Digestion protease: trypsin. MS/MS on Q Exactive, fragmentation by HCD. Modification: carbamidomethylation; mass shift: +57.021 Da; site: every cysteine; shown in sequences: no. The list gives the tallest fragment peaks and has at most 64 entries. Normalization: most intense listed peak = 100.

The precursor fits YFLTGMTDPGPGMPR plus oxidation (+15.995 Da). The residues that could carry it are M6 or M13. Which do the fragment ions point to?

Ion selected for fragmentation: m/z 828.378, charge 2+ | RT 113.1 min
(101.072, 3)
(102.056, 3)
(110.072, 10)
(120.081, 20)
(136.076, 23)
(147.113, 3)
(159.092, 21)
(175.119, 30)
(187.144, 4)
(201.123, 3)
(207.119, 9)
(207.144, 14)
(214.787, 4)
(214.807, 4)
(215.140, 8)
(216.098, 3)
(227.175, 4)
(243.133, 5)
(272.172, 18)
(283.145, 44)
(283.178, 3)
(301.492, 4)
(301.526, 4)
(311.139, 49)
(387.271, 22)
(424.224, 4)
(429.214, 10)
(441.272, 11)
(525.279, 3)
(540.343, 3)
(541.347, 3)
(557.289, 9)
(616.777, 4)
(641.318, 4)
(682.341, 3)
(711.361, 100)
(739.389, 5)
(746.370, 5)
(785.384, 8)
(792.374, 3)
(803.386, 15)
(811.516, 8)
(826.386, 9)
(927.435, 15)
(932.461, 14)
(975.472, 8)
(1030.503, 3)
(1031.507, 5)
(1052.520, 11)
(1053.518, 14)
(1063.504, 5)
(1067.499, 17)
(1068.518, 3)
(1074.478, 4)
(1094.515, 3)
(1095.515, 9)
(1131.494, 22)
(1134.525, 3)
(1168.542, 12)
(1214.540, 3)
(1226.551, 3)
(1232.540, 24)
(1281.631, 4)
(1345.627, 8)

Modification at M6 explains y7 at 711.361, y8 at 826.386 and y9 at 927.435; modification at M13 does not. The modification lies on M6, hence YFLTGM[Oxidation]TDPGPGMPR.

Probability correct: 0.99
Interpreted peaks: 711.361 (y7) | 311.139 (b2) | 283.145 (a2) | 175.119 (y1) | 1232.540 (y12) | 136.076 (Imm-Y) | 1131.494 (y11) | 120.081 (Imm-F) | 272.172 (y2) | 1067.499 (y11-CH4SO) | 927.435 (y9) | 1168.542 (y12-CH4SO) | 826.386 (y8) | 557.289 (y5) | 215.140 (LT internal) | 1345.627 (y13) | 1074.478 (y10) | 424.224 (b3) | 1281.631 (y13-CH4SO) | 187.144 (LT-CO internal) | 616.777 (y12^2) | 1214.540 (y12-H2O)